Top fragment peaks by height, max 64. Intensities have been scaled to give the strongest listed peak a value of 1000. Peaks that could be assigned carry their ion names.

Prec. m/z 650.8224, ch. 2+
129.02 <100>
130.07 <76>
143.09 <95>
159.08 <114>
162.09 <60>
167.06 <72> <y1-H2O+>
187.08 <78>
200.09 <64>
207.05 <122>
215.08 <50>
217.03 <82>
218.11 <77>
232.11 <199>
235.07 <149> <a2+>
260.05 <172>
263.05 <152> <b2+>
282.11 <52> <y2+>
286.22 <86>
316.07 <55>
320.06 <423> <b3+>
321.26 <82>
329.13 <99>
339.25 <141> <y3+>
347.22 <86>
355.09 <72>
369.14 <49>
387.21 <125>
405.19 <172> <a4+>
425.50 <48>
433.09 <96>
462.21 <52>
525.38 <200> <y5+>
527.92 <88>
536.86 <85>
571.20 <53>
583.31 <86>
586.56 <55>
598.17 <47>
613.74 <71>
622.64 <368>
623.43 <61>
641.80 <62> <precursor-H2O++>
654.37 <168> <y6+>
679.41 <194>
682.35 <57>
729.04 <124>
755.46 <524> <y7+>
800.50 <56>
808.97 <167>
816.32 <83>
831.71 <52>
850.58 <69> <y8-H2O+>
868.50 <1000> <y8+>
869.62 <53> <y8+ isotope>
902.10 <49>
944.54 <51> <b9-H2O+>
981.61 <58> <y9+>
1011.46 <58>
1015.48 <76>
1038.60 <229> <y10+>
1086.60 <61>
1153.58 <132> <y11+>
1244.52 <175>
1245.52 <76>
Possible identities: {"FDGILTEGEGPR[Label:13C(6)15N(4)]": "99%"}
Precursor mass error: -2.5 ppm | Bonds covered: 9 of 11 | From protein: ERO1-like protein alpha (ERO1A, Q96HE7) | Protein positions: 288-299 | Species: Homo sapiens | Residues whose order the peaks leave open: G8-E9, P11-R12

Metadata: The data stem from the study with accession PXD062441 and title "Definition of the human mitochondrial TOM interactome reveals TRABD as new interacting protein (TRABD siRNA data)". The sample comes from Homo sapiens. Proteins were subjected to digestion with trypsin. The instrument in this experiment was Orbitrap Ascend; ions were fragmented by HCD. The fragment scans are low resolution (about ±0.5 m/z).